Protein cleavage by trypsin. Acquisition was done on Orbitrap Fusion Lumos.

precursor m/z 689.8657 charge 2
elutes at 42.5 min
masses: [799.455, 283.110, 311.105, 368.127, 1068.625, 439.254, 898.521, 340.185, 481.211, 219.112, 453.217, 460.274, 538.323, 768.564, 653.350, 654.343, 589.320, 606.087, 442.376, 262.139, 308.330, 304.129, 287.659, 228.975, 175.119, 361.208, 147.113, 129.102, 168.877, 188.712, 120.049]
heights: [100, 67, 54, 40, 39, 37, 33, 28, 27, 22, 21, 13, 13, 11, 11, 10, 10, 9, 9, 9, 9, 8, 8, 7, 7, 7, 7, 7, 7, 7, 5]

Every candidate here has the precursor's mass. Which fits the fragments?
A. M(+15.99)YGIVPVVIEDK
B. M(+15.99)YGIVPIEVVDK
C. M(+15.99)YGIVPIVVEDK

B
Matches among the b and y ions: 8 for A, 11 for B and 9 for C.

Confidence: 99%
Fragment ions: 799.455 -> y7, 283.110 -> a2, 311.105 -> b2, 368.127 -> b3, 1068.625 -> y10, 439.254 -> int VPIE, 898.521 -> y8, 340.185 -> int PIE, 481.211 -> b4, 453.217 -> a4, 460.274 -> y4, 538.323 -> int PIEVV, 653.350 -> int PIEVVD, 589.320 -> y5, 262.139 -> y2, 304.129 -> b3-CH4SO, 361.208 -> y3, 147.113 -> y1, 129.102 -> y1-H2O, 120.049 -> a1